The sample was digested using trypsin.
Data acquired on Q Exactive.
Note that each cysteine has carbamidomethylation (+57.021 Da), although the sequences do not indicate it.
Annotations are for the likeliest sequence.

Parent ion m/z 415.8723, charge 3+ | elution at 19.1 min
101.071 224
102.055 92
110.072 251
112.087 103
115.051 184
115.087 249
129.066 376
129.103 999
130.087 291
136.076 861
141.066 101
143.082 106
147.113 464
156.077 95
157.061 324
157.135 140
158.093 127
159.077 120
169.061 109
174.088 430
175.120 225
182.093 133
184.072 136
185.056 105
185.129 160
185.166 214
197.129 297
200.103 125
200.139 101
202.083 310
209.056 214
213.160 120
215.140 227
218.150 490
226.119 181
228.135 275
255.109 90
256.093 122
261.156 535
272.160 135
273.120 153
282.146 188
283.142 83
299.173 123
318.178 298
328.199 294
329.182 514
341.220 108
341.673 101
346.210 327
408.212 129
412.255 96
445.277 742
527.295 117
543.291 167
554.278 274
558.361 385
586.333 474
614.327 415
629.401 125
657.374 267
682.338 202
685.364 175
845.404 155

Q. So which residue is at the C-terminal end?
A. Residue: arginine (R).

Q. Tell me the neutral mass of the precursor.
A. The value is 1244.595 Da, the product of (m/z − 1.00728) and 3.

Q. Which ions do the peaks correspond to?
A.
y1+ 175.120
y4+ 554.278
y6+ 682.338
y6++ 341.673
y7+ 845.404
b2+ 185.129
b3+ 272.160
y1-NH3+ 158.093
a2+ 157.135
Imm-Q 101.071
Imm-E 102.055
Imm-H 110.072
Imm-R-NH3 112.087
Imm-Y 136.076

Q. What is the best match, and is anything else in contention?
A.
  AISEYGAHNQR, confident, 99%
Looks chimeric with: NSALVQAK (2+), giving y1+ 147.113, b2+ 202.083, y2+ 218.150, b3+ 273.120, y3+ 346.210, y4+ 445.277, y5+ 558.361, y6+ 629.401